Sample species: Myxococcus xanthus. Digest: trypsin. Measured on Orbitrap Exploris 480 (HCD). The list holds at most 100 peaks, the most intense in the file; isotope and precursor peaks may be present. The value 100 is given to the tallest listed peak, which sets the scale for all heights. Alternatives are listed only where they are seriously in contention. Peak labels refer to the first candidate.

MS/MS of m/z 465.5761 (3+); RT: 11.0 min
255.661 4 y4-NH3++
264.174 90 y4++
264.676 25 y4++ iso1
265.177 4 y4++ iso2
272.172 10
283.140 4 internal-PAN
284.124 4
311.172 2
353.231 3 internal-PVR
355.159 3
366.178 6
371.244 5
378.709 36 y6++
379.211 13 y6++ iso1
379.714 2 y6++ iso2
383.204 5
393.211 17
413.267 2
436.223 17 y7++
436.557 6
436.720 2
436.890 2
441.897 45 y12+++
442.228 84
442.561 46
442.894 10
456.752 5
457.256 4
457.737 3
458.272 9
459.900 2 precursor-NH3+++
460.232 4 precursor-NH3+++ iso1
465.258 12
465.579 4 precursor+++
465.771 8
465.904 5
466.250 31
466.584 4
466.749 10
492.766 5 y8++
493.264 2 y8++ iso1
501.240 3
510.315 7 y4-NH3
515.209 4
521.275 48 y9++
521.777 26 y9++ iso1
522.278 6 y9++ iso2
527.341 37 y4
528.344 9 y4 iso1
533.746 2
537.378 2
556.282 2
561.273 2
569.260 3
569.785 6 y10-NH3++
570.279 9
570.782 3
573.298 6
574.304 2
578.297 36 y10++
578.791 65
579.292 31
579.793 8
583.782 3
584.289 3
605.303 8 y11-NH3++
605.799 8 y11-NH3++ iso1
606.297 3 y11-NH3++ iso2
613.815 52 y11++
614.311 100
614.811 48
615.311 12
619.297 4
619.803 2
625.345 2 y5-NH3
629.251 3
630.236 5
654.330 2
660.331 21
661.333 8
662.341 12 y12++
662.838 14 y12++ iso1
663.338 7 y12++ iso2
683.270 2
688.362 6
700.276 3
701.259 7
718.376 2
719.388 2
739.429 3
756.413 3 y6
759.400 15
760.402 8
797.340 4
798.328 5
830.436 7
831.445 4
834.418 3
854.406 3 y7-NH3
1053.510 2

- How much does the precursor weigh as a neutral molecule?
  A neutral mass of 1393.706 Da follows from (m/z − 1.00728) × 3.

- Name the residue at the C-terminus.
  R, arginine.

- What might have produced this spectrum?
  1. APANGLDNDPVRR 0.99
Probably mixed in: VAVSDSPVR/2 at m/z 465.26, with 458.272 (y4); 573.298 (y5); 660.331 (y6); 759.400 (y7); 830.436 (y8)